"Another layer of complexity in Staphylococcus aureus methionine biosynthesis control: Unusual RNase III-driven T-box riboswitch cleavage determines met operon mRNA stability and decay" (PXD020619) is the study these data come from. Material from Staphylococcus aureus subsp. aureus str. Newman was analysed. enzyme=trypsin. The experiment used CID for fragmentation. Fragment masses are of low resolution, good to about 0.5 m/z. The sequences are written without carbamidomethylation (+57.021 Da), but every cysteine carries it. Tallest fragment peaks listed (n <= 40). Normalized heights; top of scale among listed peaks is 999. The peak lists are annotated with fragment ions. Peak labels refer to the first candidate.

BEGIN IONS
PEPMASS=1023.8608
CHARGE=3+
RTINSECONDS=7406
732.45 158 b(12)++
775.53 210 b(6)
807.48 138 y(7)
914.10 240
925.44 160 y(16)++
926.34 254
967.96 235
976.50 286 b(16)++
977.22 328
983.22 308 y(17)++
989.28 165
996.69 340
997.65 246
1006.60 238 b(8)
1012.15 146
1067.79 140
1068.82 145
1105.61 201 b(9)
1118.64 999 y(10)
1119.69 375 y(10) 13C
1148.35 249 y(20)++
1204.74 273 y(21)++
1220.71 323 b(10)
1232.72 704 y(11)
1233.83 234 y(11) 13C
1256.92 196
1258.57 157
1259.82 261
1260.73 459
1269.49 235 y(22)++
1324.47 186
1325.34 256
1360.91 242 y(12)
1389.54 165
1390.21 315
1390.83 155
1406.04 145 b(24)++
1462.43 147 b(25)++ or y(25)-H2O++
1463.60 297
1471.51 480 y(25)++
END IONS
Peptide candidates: {"KYLQEICAVDQDFVKNPDVTVEAFLK": "99%"}
Formula: C139H217N33O43S
Precursor error: +2.5 ppm
Share of listed intensity explained: 57%
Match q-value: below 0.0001
Protein match: Elongation factor Ts (tsf, A6QGF7)
Position in protein: 234-259
Taxon: Staphylococcus aureus